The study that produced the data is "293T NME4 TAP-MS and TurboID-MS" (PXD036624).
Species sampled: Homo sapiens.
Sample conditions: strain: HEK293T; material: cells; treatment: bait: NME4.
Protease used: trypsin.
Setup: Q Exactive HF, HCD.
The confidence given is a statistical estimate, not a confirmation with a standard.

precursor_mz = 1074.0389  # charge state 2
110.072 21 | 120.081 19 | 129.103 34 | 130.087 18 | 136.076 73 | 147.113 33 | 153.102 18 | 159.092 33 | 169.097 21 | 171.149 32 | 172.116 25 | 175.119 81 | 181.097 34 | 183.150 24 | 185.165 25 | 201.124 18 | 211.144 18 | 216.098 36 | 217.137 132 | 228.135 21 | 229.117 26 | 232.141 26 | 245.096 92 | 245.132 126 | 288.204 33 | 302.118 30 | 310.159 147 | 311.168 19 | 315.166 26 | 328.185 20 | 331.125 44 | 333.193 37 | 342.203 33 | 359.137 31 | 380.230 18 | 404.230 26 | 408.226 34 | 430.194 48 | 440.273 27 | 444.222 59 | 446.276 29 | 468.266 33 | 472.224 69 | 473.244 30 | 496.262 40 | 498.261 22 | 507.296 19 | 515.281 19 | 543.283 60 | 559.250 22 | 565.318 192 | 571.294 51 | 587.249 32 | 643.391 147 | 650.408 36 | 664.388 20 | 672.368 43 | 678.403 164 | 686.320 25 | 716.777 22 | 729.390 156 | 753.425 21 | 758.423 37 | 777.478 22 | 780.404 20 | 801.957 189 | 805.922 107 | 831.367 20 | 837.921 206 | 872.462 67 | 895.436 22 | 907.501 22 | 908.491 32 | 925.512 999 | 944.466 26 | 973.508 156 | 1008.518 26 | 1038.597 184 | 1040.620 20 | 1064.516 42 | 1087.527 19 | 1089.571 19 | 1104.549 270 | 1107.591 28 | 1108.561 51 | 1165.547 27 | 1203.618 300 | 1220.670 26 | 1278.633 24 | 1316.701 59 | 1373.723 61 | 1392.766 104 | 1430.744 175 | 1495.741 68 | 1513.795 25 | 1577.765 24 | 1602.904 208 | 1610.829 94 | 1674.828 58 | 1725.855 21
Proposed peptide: MLLDPM(ox)GGIVMTNDGNAILR, 0.99
PTMs: oxidation on M6
Calculated mass: 2146.0585 Da
Intensity explained: 38%
Cleavages seen: 15 of 19
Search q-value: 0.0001
Source protein: T-complex protein 1 subunit gamma (CCT3, P49368)
Precursor neutral mass: 2146.063 Da
Annotation: {"175.12": "y1", "217.14": "a2", "228.14": "int. GGI", "245.13": "b2", "288.20": "y2", "302.12": "int. PM(ox)G", "331.13": "int. TND", "342.20": "int. LLD", "359.14": "int. PM(ox)GG", "472.22": "int. PM(ox)GGI", "473.24": "b4", "571.29": "int. PM(ox)GGIV", "643.39": "y6", "758.42": "y7", "805.92": "y16-CH4SO(2+)", "837.92": "y16(2+)", "872.46": "y8", "895.44": "y17(2+)", "944.47": "b9", "973.51": "y9", "1008.52": "y19(2+)", "1087.53": "y10-NH3", "1104.55": "y10", "1203.62": "y11", "1316.70": "y12", "1373.72": "y13", "1430.74": "y14", "1610.83": "y16-CH4SO", "1674.83": "y16", "1725.86": "y17-CH4SO"}